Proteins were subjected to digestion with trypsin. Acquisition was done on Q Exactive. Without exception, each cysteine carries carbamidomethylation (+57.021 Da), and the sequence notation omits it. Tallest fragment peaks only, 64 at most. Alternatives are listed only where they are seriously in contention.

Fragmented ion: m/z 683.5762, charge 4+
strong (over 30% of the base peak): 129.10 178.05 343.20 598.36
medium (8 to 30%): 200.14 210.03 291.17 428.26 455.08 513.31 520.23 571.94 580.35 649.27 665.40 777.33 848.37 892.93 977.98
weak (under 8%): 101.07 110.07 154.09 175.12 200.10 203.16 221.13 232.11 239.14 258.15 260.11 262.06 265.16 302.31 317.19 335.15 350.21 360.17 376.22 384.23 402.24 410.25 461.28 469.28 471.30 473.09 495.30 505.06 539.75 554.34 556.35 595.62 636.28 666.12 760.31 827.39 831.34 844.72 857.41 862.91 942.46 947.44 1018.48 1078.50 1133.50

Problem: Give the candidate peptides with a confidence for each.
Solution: AKCFEKNEAIQAAHDAVAQEGQCR (confident)

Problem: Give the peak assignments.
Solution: 520.23 [y4] | 649.27 [y5] | 848.37 [y7] | 777.33 [y6] | 892.93 [b16^2+] | 571.94 [b15^3+] | 200.14 [b2] | 977.98 [b18^2+] | 942.46 [b17^2+] | 595.62 [b16^3+] | 760.31 [y6-NH3] | 110.07 [H immonium] | 947.44 [y8] | 175.12 [y1] | 1018.48 [y9] | 335.15 [y2] | 101.07 [Q immonium] | 844.72 [y22^3+] | 1133.50 [y10] | 360.17 [b3] | 636.28 [b5] | 539.75 [b9^2+] | 1078.50 [b9] | 827.39 [y15^2+] | 862.91 [y16^2+] | 831.34 [y7-NH3] | 857.41 [b15^2+]

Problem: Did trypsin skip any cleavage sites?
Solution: 2, namely after K2 and K6.

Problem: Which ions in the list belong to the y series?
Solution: y1, y2, y4, y5, y6, y7, y8, y9, y10, y15, y16 and y22.